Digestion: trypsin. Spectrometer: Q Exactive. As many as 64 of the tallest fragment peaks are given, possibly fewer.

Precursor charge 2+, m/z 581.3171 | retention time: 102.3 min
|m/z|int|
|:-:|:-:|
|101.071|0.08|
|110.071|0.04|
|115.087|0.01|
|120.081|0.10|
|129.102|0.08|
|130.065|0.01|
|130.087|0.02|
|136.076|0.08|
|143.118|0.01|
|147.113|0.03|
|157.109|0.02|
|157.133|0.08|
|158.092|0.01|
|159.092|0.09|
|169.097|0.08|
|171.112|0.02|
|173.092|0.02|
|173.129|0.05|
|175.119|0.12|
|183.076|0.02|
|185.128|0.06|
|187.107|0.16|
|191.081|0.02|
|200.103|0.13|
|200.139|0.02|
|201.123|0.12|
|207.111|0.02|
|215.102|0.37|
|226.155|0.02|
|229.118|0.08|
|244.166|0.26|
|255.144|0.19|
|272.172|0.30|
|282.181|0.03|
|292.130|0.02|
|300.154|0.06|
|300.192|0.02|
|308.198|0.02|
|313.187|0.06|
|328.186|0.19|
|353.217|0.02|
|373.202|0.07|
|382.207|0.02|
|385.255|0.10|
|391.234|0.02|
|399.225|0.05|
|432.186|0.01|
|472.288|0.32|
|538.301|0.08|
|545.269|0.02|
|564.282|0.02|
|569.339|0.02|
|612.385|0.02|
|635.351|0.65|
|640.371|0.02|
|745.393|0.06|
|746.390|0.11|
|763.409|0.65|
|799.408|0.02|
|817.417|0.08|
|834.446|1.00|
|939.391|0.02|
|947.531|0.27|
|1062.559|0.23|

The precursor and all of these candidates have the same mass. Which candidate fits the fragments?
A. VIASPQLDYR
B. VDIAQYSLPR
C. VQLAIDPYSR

Option B. b and y ion matches: 2 for A, 13 for B and 3 for C.

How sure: very strong, 99%
Explained peaks: 101.071 -> imm Q, 136.076 -> imm Y, 157.109 -> y1-H2O, 157.133 -> IA-CO internal, 158.092 -> y1-NH3, 173.129 -> SL-CO internal, 175.119 -> y1, 185.128 -> IA internal, 187.107 -> a2, 200.103 -> AQ internal, 201.123 -> SL internal, 215.102 -> b2, 229.118 -> DI internal, 255.144 -> y2-NH3, 272.172 -> y2, 292.130 -> QY internal, 300.154 -> DIA internal, 300.192 -> a3, 313.187 -> IAQ internal, 328.186 -> b3, 373.202 -> y6-H2O(2+), 382.207 -> y6(2+), 385.255 -> y3, 399.225 -> b4, 472.288 -> y4, 635.351 -> y5, 745.393 -> y6-H2O, 746.390 -> y6-NH3, 763.409 -> y6, 817.417 -> y7-NH3, 834.446 -> y7, 947.531 -> y8, 1062.559 -> y9